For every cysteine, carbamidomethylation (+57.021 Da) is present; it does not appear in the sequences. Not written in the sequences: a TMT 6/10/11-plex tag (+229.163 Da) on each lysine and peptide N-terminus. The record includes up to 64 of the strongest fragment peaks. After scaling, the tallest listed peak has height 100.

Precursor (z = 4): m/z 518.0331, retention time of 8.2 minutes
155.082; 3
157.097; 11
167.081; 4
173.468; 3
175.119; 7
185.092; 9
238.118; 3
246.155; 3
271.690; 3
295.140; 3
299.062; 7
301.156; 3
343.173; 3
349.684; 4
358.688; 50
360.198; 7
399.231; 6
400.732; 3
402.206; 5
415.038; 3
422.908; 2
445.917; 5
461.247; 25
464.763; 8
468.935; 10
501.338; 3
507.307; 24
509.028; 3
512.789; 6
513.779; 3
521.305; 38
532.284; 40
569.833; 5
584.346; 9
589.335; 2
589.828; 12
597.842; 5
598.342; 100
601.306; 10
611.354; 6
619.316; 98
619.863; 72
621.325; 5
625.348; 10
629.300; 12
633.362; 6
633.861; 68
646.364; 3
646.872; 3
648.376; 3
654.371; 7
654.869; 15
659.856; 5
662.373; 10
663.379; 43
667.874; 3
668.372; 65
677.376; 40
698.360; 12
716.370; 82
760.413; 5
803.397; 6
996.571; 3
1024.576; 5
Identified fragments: y1 +R = 175.119, y2 +A = 246.155, y3 +N = 360.198, y4 +T = 461.247, y5 +A = 532.284, y6 +S = 619.316, y7 +P = 716.370, y7²⁺ = 358.688, y8 +S = 803.397, y8²⁺ = 402.206, b2²⁺ +RR = 271.690, b4²⁺ +EE = 400.732, b6²⁺ +AG = 464.763, b7²⁺ +L = 521.305, b8²⁺ +P = 569.833, b9²⁺ +G = 598.342, b9³⁺ = 399.231, b10²⁺ +A = 633.861, b10³⁺ = 422.908, b11²⁺ +S = 677.376, y3-NH3 = 343.173, y6-H2O = 601.306, y6-H2O²⁺ = 301.156, y7-H2O = 698.360, y7-H2O²⁺ = 349.684, b7-NH3 = 1024.576, b7-NH3²⁺ = 512.789, b9-H2O²⁺ = 589.335, b9-NH3²⁺ = 589.828, b10-NH3²⁺ = 625.348, b11-H2O²⁺ = 668.372, b13-H2O²⁺ = 760.413, precursor-NH3⁴⁺ = 513.779, internal-PG = 155.082, internal-SP-CO = 157.097, internal-SP-H2O = 167.081, internal-SP = 185.092
Suggested sequence: RREEAGLPGASPSATNAR
Estimated probability: 99%
Elemental formula: C82[13C]4H146N29[15N]O29 | Calculated monoisotopic mass: 2068.0977 Da | Error: +2.7 ppm | Share of listed intensity explained: 74% | Bond coverage: 14 of 17 | Protein: Fibrocystin-L (CHLRE_07g340450v5, A0A2K3DKH4) | Precursor neutral mass: 2068.103 Da | Order not shown by the fragments: R1-R2, A5-G6

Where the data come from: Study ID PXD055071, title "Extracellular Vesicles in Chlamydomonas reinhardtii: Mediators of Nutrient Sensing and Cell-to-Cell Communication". The specimen is from Chlamydomonas reinhardtii. Experimental condition: material: extracellular vesicles from culture medium. Proteolysis: trypsin. MS/MS on Orbitrap Fusion, fragmentation by HCD.